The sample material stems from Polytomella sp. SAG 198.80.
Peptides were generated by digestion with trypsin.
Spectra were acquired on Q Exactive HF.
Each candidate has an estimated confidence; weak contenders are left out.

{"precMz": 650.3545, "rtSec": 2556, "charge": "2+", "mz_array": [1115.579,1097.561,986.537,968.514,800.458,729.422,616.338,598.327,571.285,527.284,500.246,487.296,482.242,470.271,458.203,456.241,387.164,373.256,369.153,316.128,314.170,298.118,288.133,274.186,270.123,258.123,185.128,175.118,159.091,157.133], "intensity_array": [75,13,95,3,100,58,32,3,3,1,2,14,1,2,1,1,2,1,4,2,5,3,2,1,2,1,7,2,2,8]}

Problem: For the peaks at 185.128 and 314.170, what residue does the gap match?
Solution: The spacing of 129.042 matches glutamate (E), whose residue mass is 129.043.

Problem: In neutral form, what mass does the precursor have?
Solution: The value is 1298.694 Da, the product of (m/z − 1.00728) and 2.

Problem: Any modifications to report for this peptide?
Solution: No.

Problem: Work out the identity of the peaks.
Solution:
175.12 y1
274.19 y2
373.26 y3
487.30 y4
616.34 y5
729.42 y6
800.46 y7
986.54 y8
1115.58 y9
185.13 b2
314.17 b3
500.25 b4
571.29 b5
470.27 y4-NH3
598.33 y5-H2O
1097.56 y9-H2O
482.24 b4-H2O
157.13 a2
258.12 internal WA
288.13 internal EW-CO
298.12 internal EW-H2O
316.13 internal EW
369.15 internal EWA-H2O
387.16 internal EWA
456.24 internal IENV
159.09 imm W

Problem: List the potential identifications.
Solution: AIEWAIENVVR
P(correct): 0.99
Other contenders: none close

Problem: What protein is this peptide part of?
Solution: UspA domain-containing protein (PPAR00522_LOCUS14004, A0A7S0VC41, Polytomella parva), residues 18 to 28.

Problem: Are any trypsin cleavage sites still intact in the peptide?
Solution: Zero missed sites.

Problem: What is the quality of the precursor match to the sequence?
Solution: Theory gives m/z 650.3564; the error is then -3.0 ppm.

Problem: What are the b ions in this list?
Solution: b2, b3, b4 and b5.